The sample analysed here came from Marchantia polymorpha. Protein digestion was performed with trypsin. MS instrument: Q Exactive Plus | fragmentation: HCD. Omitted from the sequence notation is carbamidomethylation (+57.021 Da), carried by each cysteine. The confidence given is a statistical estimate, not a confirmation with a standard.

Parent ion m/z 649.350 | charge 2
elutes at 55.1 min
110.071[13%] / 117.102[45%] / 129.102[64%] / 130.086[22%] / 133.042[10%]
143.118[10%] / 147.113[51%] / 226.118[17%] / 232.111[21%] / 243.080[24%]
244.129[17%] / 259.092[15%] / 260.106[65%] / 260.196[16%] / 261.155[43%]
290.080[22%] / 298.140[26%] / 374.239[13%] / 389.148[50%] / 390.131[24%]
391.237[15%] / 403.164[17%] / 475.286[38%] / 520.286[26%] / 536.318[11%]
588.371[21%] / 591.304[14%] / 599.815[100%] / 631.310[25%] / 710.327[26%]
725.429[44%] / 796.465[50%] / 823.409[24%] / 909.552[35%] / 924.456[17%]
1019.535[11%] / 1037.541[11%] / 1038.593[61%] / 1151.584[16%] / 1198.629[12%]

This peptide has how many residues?
The peptide is 11 residues long.

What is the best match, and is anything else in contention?
VCELAHITLNK
Conf.: 0.99
Lower-ranked matches: -

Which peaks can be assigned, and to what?
immonium H (110.071); y1-H2O (129.102); y1-NH3 (130.086); immonium C(cam) (133.042); y1 (147.113); a2 (232.111); y2-NH3 (244.129); b2 (260.106); y2 (261.155); internal-CE (290.080); y3 (374.239); b3 (389.148); internal-CEL (403.164); y4 (475.286); y5 (588.371); y10-NH3++ (591.304); y10++ (599.815); b6 (710.327); y6 (725.429); y7 (796.465); b7 (823.409); y8 (909.552); b8 (924.456); b9-H2O (1019.535); b9 (1037.541); y9 (1038.593); b10 (1151.584); y10 (1198.629)

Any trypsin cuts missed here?
Zero.

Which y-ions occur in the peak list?
y1, y2, y3, y4, y5, y6, y7, y8, y9 and y10.